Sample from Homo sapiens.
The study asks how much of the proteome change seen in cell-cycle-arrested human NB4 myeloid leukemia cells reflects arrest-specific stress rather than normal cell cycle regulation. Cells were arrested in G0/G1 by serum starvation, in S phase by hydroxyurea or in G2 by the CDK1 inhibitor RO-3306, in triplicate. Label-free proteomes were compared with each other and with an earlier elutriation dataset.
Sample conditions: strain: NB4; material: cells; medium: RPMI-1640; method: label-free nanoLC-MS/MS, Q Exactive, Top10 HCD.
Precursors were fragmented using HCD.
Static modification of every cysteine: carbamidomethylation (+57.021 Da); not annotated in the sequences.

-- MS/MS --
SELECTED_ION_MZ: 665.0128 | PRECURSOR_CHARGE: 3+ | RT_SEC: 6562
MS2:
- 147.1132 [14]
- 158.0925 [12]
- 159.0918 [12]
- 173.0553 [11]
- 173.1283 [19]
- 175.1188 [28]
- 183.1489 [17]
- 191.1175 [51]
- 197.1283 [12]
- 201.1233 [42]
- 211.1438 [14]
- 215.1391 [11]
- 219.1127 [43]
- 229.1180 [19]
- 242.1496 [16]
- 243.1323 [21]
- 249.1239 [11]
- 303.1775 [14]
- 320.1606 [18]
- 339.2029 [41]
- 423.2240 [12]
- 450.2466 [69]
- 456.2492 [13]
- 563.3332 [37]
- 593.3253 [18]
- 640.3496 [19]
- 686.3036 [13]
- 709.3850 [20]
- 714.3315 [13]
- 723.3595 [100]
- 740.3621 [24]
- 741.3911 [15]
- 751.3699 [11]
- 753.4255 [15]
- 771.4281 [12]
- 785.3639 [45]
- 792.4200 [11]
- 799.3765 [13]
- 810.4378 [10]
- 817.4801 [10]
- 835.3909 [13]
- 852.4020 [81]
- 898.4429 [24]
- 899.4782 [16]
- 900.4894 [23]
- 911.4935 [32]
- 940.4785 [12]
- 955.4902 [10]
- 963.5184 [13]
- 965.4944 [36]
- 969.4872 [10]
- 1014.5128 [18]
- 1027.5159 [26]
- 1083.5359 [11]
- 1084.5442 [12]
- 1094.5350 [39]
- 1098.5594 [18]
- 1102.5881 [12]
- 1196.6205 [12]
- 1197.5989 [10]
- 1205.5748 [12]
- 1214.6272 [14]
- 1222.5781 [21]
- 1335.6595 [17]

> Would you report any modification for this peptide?
No, none.

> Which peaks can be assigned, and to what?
[(175.1188, "y1"), (303.1775, "y2"), (450.2466, "y3"), (563.3332, "y4"), (723.3595, "y5"), (852.4020, "y6"), (965.4944, "y7"), (1094.5350, "y8"), (1222.5781, "y9"), (1335.6595, "y10"), (219.1127, "b2"), (320.1606, "b3"), (158.0925, "y1-NH3"), (1205.5748, "y9-NH3"), (640.3496, "b6-H2O"), (753.4255, "b7-H2O"), (191.1175, "a2"), (183.1489, "int PL-CO"), (211.1438, "int PL"), (215.1391, "int EL-CO"), (242.1496, "int LQ"), (243.1323, "int EL"), (249.1239, "int FT"), (339.2029, "int PLQ"), (709.3850, "int PLQLQE")]

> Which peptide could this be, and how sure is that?
AFTPLQLQELECIFQR (99%)

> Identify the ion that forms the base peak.
At m/z 723.3595: y5, corresponding to the last 5 residues (CIFQR), charge 1+.

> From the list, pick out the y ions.
y1, y2, y3, y4, y5, y6, y7, y8, y9 and y10.

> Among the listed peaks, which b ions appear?
b2 and b3.